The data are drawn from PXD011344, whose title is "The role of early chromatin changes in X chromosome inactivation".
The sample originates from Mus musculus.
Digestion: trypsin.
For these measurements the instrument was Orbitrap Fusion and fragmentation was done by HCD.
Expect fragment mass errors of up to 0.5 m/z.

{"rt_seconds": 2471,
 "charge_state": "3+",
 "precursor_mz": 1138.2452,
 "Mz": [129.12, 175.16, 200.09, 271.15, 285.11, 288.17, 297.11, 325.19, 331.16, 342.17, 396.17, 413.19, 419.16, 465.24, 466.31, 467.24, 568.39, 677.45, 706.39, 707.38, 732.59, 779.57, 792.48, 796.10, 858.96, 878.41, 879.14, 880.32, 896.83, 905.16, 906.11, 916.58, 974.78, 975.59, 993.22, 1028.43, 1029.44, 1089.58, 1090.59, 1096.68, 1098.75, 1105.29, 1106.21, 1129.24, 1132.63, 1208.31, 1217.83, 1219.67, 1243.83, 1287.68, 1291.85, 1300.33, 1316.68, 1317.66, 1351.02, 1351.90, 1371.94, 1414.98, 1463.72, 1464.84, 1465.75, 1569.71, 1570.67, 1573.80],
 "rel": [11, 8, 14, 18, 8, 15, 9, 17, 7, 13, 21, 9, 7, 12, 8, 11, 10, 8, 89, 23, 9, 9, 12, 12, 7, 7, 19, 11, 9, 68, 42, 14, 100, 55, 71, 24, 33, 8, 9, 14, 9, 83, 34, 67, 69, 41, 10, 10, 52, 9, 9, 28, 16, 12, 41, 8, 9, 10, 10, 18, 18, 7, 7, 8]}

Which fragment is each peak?
465.24 y4, 677.45 y6 +LV, 1132.63 y10, 1219.67 y11 +S, 1316.68 y12 +P, 1129.24 y21²⁺, 1208.31 y23²⁺ +AS, 1243.83 y24²⁺ +A, 1300.33 y25²⁺ +I, 1351.02 y26²⁺ +T, 1414.98 y27²⁺ +Q, 200.09 b2 +QA, 271.15 b3 +A, 342.17 b4 +A, 413.19 b5 +A, 129.12 y1-H2O, 916.58 y8-NH3, 325.19 b4-NH3, 396.17 b5-NH3, 568.39 b7-NH3, 467.24 b6-NH3 or y8²⁺, 1317.66 y12 13C

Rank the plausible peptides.
QAAAAATQTIAASQNAAISNKNPSAQQQLVQSCK
P(correct): 0.99

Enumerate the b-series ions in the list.
b2, b3, b4 and b5.

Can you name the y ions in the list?
y4, y6, y10, y11, y12, y21, y23, y24, y25, y26 and y27.

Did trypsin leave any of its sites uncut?
missed=1; after K21.